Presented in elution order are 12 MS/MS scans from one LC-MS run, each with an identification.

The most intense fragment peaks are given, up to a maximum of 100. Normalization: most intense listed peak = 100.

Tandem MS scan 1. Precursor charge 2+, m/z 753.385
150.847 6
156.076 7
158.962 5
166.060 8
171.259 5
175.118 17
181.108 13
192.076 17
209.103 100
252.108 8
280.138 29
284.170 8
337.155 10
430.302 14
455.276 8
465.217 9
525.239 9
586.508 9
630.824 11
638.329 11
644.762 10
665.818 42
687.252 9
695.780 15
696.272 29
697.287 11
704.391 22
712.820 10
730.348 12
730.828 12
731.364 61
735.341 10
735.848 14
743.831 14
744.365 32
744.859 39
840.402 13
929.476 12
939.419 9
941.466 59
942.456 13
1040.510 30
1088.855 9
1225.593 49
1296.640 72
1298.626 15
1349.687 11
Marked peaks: y1 at 175.118 | y6 at 638.329 | y8 at 840.402 | y9 at 941.466 | y10 at 1040.510 | y12 at 1225.593 | y13 at 1296.640 | b2 at 209.103 | b3 at 280.138 | b4 at 337.155 | b5 at 465.217 | b14++ at 665.818 | a2 at 181.108 | prec-NH3++ at 744.365
Peptide call: AHAGQVTCVAASPHR isolated at M+1 90%
Intensity explained: 52%
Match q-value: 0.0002
Species: Rattus norvegicus
Measured neutral mass: 1504.755 Da (M+1 peak)
Residues whose order the peaks leave open: A1-H2, C8-V9, A10-H14

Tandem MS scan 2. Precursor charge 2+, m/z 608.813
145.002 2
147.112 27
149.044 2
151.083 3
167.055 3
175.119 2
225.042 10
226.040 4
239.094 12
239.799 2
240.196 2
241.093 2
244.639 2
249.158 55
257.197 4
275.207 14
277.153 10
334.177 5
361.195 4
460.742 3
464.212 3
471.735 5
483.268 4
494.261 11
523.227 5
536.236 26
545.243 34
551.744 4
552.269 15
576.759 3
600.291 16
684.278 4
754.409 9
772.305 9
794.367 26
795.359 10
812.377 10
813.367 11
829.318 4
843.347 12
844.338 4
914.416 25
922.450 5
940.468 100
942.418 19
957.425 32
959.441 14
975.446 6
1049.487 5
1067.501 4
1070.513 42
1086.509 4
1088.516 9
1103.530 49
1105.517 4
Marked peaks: y1 at 147.112 | y2 at 275.207 | y7 at 754.409 | y9 at 940.468 | y10 at 1103.530 | y10++ at 552.269 | b2 at 277.153 | b3 at 334.177 | b7 at 772.305 | b8 at 843.347 | b9 at 942.418 | b10 at 1070.513 | y2-H2O at 257.197 | y9-H2O at 922.450 | y10-NH3 at 1086.509 | a2 at 249.158 | a9 at 914.416 | prec-NH3++ at 600.291
Peptide call: IYGESAEAVKK and a sodium ion in place of a proton (+21.982 Da), position not fixed by the fragments 90%
Measured neutral mass: 1215.611 Da

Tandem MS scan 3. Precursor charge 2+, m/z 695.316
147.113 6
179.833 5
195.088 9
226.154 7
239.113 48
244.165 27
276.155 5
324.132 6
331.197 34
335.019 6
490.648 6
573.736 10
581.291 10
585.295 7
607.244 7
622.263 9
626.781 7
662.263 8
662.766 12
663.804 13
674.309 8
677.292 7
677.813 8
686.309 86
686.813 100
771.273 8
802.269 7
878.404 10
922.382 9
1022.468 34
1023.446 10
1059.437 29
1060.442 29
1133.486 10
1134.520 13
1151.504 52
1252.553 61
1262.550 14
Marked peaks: y1 at 147.113 | y2 at 244.165 | y3 at 331.197 | y5 at 581.291 | y10 at 1022.468 | y11 at 1151.504 | y12 at 1252.553 | y12++ at 626.781 | b2 at 239.113 | b10 at 1059.437 | b11++ at 573.736 | b12++ at 622.263 | y2-H2O at 226.154 | prec-H2O++ at 686.309 | prec-H2O++ isotope at 686.813 | b10 isotope at 1060.442
Peptide call: HTESGPAELDSPK + a sodium ion in place of a proton (+21.982 Da) (site open) 90%
Species: Rattus norvegicus
Measured neutral mass: 1388.617 Da

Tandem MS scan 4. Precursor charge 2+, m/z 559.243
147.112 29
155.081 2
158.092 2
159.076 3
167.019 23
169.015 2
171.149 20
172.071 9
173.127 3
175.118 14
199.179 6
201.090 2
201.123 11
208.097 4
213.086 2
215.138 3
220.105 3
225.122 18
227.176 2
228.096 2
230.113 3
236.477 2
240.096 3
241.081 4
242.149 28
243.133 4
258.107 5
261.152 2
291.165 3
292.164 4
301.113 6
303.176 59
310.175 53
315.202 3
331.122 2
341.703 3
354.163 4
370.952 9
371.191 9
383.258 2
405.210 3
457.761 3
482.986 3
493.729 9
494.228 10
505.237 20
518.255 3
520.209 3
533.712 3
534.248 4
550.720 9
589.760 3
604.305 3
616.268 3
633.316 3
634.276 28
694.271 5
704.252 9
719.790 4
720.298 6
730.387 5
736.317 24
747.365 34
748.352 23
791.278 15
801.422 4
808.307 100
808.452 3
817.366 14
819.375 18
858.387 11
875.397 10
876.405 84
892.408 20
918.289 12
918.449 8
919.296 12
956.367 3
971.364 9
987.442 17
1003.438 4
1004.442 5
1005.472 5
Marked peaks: y1 at 147.112 | y2 at 310.175 | y6 at 817.366 | y8 at 1003.438 | b2 at 172.071 | b3 at 301.113 | b7 at 808.307 | b8 at 971.364 | y2-H2O at 292.164 | b7-NH3 at 791.278 | y8 isotope at 1004.442
Peptide call: NGELEQDYK with a sodium ion in place of a proton (+21.982 Da) (unlocalised) 90%
Measured neutral mass: 1116.471 Da

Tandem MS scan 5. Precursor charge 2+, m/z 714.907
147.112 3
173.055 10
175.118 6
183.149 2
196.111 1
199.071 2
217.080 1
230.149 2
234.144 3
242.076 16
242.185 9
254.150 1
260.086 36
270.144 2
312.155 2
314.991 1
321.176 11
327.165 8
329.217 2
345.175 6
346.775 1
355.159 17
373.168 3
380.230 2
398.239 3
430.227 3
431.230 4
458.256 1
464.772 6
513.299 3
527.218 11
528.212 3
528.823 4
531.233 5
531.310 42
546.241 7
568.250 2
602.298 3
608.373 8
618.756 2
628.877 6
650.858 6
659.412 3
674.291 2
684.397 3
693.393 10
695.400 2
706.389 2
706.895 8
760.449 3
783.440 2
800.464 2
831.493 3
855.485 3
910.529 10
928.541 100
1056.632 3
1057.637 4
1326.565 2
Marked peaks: y1 at 147.112 | y2 at 234.144 | y3 at 321.176 | y5 at 531.310 | y6 at 659.412 | y7 at 760.449 | y8 at 831.493 | y9 at 928.541 | y9++ at 464.772 | y10 at 1056.632 | y10++ at 528.823 | y12++ at 628.877 | b1 at 173.055 | b2 at 260.086 | b3 at 373.168 | y5-H2O at 513.299 | y9-H2O at 910.529 | b2-H2O at 242.076 | b3-H2O at 355.159 | a3 at 345.175 | prec-NH3++ at 706.389 | int. TK at 230.149 | int. LK at 242.185 | int. PAT at 270.144 | int. SLK at 329.217 | int. KPAT at 398.239 | int. PATKPL at 608.373 | y10 isotope at 1057.637
Peptide call: (+43.01)-ESLKPATKPLSSK 90%
Intensity explained: 74%
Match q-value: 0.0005
Species: Rattus norvegicus
Measured neutral mass: 1427.799 Da
Residues whose order the peaks leave open: P9-L10

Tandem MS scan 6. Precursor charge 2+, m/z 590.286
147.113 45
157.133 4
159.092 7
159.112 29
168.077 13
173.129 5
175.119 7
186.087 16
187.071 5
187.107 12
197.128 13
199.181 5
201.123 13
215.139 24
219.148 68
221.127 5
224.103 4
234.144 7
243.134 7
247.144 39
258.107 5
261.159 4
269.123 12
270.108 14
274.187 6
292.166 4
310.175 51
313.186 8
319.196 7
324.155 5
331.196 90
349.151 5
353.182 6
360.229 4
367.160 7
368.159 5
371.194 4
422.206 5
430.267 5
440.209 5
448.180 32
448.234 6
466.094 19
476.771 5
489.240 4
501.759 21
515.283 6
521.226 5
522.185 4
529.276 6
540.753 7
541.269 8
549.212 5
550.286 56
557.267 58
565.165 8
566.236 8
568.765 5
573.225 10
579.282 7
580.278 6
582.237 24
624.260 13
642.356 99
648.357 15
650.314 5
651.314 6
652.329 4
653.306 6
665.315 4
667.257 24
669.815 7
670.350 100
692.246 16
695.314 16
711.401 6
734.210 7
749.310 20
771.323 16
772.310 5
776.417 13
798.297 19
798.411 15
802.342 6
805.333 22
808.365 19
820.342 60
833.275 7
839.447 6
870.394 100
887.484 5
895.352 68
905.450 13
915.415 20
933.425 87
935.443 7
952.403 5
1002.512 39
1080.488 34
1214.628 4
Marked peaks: y1 at 147.113 | y2 at 310.175 | y6 at 749.310 | y7 at 820.342 | y8 at 933.425 | y9 at 1080.488 | y9++ at 540.753 | b2 at 247.144 | b3 at 360.229 | b8 at 870.394 | y2-H2O at 292.166 | y8-H2O at 915.415 | a2 at 219.148
Peptide call: VFLATNSDYK plus a sodium ion in place of a proton (+21.982 Da), site not determined 90%
Species: Rattus norvegicus
Measured neutral mass: 1178.557 Da

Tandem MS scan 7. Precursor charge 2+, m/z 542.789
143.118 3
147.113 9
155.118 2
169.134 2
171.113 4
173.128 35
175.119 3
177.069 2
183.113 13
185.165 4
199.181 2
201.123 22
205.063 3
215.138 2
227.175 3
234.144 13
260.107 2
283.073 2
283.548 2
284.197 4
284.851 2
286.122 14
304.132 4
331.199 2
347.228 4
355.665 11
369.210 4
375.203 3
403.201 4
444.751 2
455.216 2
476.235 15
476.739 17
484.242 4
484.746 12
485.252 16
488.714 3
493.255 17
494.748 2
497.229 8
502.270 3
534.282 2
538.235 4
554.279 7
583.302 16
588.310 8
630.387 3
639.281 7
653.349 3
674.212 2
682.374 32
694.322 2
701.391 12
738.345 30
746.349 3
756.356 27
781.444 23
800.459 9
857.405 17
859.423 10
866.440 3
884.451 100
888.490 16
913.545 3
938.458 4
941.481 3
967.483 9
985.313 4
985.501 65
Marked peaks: y1 at 147.113 | y2 at 234.144 | y3 at 347.228 | y4 at 484.242 | y5 at 583.302 | y6 at 682.374 | y7 at 781.444 | y8 at 884.451 | y9 at 985.501 | y9++ at 493.255 | b2 at 201.123 | b3 at 304.132 | b4 at 403.201 | b5 at 502.270 | b7 at 738.345 | b9 at 938.458 | y8-H2O at 866.440 | y9-H2O at 967.483 | b2-H2O at 183.113 | b3-H2O at 286.122 | a2 at 173.128 | a4 at 375.203 | int. TC-CO at 177.069 | int. TC at 205.063
Peptide call: VTCVVVDISK plus a sodium ion in place of a proton (+21.982 Da), site not determined 90%
Measured neutral mass: 1083.563 Da

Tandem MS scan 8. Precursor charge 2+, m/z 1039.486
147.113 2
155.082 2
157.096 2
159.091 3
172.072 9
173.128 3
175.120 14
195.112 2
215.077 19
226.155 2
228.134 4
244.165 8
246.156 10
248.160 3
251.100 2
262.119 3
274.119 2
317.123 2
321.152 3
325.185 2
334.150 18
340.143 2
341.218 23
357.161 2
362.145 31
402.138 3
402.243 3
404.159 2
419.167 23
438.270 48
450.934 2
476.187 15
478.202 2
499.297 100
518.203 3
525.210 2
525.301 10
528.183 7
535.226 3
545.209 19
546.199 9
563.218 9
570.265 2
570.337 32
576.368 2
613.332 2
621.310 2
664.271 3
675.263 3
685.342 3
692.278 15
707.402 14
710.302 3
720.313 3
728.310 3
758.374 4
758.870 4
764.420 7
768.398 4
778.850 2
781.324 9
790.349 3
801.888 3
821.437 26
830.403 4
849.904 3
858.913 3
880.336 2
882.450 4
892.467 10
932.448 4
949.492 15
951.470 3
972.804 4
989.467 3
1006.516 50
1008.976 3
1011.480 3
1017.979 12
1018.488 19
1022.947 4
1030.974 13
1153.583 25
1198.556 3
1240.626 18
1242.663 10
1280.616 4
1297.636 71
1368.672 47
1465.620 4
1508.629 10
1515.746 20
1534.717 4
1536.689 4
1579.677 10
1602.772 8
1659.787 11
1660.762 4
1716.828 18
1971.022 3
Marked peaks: y1 at 175.120 | y2 at 246.156 | y4 at 402.243 | y5 at 499.297 | y6 at 570.337 | y7 at 707.402 | y8 at 764.420 | y9 at 821.437 | y10 at 892.467 | y11 at 949.492 | y12 at 1006.516 | y13 at 1153.583 | y14 at 1240.626 | y15 at 1297.636 | y16 at 1368.672 | y17 at 1515.746 | y17++ at 758.374 | y18 at 1602.772 | y18++ at 801.888 | y19 at 1659.787 | y19++ at 830.403 | y20 at 1716.828 | y20++ at 858.913 | y21++ at 932.448 | y22++ at 989.467 | b2 at 215.077 | b3 at 362.145 | b4 at 419.167 | b5 at 476.187 | b6 at 563.218 | b8 at 781.324 | b17 at 1508.629 | b18 at 1579.677 | y15-NH3 at 1280.616 | y20-H2O++ at 849.904 | b4-NH3 at 402.138 | b6-H2O at 545.209 | b6-NH3 at 546.199 | b7-H2O at 692.278 | a3 at 334.150 | a6 at 535.226 | prec-NH3++ at 1030.974 | int. PG at 155.082 | int. GV at 157.096 | int. GVA at 228.134 | int. NF at 262.119 | int. APGV at 325.185 | y17++ isotope at 758.870
Peptide call: (+43.01)-GNFGGSFAGSFGGAGGHAPGVAR 90%
Intensity explained: 74%
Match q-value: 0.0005
Species: Rattus norvegicus
Measured neutral mass: 2076.957 Da
Residues whose order the peaks leave open: G20-V21

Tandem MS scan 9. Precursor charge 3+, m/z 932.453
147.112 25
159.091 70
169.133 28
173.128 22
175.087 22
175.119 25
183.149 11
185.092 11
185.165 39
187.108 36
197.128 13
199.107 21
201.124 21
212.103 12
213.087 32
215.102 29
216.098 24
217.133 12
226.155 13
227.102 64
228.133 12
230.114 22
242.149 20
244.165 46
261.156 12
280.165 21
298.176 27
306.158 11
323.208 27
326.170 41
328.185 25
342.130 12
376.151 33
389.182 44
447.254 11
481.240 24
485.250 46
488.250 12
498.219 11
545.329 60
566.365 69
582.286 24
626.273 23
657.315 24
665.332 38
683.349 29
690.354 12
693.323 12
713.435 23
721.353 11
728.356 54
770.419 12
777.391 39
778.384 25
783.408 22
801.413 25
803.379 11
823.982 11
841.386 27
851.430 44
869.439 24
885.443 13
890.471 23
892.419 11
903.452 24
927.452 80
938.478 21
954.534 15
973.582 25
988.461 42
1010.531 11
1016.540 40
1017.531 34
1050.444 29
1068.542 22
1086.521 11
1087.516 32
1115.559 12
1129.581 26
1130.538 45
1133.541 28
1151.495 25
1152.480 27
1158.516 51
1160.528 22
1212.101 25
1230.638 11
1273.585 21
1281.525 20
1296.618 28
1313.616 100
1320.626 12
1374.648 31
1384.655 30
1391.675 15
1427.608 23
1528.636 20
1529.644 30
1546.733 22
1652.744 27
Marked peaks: y1 at 147.112 | y2 at 261.156 | y4 at 481.240 | y5 at 582.286 | y7 at 841.386 | y8 at 988.461 | y9 at 1087.516 | y11 at 1313.616 | y11++ at 657.315 | y12 at 1384.655 | b2 at 242.149 | b11 at 1133.541 | b12 at 1296.618 | y6-NH3 at 693.323 | b9-H2O at 903.452 | b13-H2O at 1391.675
Peptide call: QLAYSTVGTPDYIAPEVFMQTGYNK isolated at M+2 99%
Intensity explained: 17%
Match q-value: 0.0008
Species: Rattus norvegicus
Measured neutral mass: 2794.337 Da (M+2 peak)
Residues whose order the peaks leave open: Q1-L2, A3-D11, P15-E16, M19-Q20, G22-Y23

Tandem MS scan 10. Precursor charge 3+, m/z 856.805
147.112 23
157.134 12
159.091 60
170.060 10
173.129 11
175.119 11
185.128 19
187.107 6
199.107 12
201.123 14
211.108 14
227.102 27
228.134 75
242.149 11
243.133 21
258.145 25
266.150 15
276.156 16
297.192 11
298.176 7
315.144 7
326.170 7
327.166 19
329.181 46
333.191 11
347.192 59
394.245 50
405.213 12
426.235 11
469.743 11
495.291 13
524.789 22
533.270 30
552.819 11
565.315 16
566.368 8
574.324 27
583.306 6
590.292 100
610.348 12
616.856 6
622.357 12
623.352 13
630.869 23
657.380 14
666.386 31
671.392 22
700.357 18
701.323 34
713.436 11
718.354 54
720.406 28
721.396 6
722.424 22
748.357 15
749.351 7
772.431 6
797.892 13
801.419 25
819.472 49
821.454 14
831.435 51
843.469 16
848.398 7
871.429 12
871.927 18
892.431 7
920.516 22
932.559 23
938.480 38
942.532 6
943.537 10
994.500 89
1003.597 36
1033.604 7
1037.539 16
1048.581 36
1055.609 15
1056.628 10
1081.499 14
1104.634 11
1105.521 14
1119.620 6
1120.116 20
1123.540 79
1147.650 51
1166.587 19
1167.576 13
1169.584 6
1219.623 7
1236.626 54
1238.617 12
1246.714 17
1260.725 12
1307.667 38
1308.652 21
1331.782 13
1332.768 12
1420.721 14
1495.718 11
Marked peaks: y1 at 147.112 | y2 at 276.156 | y3 at 347.192 | y4 at 533.270 | y5 at 590.292 | y6 at 718.354 | y7 at 831.435 | y8 at 994.500 | y9 at 1123.540 | y10 at 1236.626 | y11 at 1307.667 | y21++ at 1120.116 | b2 at 228.134 | b3 at 329.181 | b4 at 426.235 | b7 at 722.424 | b8 at 819.472 | b11 at 1048.581 | b11++ at 524.789 | b12 at 1147.650 | b12++ at 574.324 | b13 at 1260.725 | b13++ at 630.869 | b14++ at 666.386 | y2-H2O at 258.145 | y6-NH3 at 701.323 | y9-H2O at 1105.521 | b2-NH3 at 211.108 | b12-H2O++ at 565.315 | b13-NH3++ at 622.357 | b14-H2O++ at 657.380 | int. LA-CO at 157.134 | int. LA at 185.128 | int. TP at 199.107 | int. LQ at 242.149 | int. LE at 243.133 | int. PPA at 266.150 | int. PAK at 297.192 | int. GWA at 315.144 | int. QTP at 327.166 | int. PPAK at 394.245 | int. YLQ at 405.213 | immonium W at 159.091
Peptide call: VQTPPAKPSAAVLALEYLQGWAEK isolated at M+1 99%
Intensity explained: 64%
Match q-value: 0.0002
Species: Rattus norvegicus
Measured neutral mass: 2567.393 Da (M+1 peak)
Residues whose order the peaks leave open: V1-Q2, P5-K7, S9-A11

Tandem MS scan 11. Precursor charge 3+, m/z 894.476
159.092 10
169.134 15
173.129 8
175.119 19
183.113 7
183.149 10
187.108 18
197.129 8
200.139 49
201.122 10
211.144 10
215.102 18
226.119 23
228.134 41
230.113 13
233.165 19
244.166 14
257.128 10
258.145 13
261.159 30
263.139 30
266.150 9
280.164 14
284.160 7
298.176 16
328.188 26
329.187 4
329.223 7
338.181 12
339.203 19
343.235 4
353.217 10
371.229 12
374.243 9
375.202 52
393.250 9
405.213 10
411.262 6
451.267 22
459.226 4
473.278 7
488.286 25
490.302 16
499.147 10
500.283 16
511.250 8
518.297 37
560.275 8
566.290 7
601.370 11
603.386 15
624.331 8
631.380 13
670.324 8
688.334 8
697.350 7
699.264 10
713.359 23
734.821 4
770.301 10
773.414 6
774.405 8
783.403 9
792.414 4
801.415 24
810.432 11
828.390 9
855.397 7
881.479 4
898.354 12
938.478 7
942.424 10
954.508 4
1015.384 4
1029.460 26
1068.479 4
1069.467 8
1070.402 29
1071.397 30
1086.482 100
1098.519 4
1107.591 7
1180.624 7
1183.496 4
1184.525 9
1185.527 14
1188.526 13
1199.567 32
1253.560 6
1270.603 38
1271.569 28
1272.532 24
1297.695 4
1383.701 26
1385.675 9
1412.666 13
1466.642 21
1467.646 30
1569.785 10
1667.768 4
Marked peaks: y1 at 175.119 | y2 at 338.181 | y3 at 451.267 | y4 at 566.290 | y5 at 713.359 | y6 at 828.390 | y7 at 942.424 | y8 at 1029.460 | y9 at 1086.482 | y10 at 1199.567 | y11 at 1270.603 | y14 at 1569.785 | b2 at 228.134 | b3 at 375.202 | b4 at 488.286 | b5 at 601.370 | b7 at 773.414 | y9-H2O at 1068.479 | b11-H2O at 1180.624 | a2 at 200.139 | int. LGS at 258.145 | int. PQL at 339.203 | int. SVIA at 371.229 | int. IFI at 374.243
Peptide call: NIFILGDPQLSVIALGSNDFDIYR isolated at M+1 99%
Intensity explained: 37%
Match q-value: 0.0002
Species: Rattus norvegicus
Measured neutral mass: 2680.406 Da (M+1 peak)
Residues whose order the peaks leave open: N1-I2, G6-D7, P8-L10, S11-I13

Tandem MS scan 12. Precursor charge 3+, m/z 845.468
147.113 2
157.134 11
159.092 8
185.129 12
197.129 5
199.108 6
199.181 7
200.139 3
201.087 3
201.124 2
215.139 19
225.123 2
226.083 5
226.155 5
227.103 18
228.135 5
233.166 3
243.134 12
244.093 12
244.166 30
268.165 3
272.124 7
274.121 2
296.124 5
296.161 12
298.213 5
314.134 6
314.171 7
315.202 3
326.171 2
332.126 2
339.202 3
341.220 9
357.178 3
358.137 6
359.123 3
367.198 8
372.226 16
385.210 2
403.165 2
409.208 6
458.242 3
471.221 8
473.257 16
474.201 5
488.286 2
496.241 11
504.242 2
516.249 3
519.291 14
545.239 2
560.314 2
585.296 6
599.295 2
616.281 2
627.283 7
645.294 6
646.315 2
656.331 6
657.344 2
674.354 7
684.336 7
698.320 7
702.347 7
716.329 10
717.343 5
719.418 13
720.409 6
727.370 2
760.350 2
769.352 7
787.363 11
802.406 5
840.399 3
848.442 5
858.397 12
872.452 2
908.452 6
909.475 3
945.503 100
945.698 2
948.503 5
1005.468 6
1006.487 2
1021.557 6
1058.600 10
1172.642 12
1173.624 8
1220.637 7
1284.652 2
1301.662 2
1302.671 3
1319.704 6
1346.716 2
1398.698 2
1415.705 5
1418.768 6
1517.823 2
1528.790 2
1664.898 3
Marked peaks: y1 at 147.113 | y4 at 560.314 | y8 at 908.452 | y9 at 1021.557 | y11 at 1220.637 | y12 at 1319.704 | y13 at 1418.768 | y14 at 1517.823 | y15 at 1664.898 | b2 at 185.129 | b3 at 298.213 | y12-NH3 at 1302.671 | a2 at 157.134
Peptide call: AILIDDQVFVVVAQLFGGSHIYK isolated at M+2 90%
Intensity explained: 10%
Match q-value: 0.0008
Measured neutral mass: 2533.382 Da (M+2 peak)
Residues whose order the peaks leave open: A1-I2, I4-V8, A13-Q14, F16-S19, H20-Y22

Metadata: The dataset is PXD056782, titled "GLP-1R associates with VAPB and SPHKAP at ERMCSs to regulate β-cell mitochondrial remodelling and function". organism=Rattus norvegicus. Anti-FLAG bead pull-down of SNAP/FLAG-hGLP-1R from INS-1 832/3 lysates; on-bead trypsin digestion in 1 M urea, C18 desalting; nano-LC on 75 cm C18 column, 90 min gradient; Q Exactive positive-mode DDA top-12 HCD. Conditions of this sample: material: beta cell line (insulinoma cells); extract: anti-FLAG co-immunoprecipitate, on-bead tryptic digest. The digest was prepared with trypsin. Which instrument and fragmentation? Q Exactive and HCD.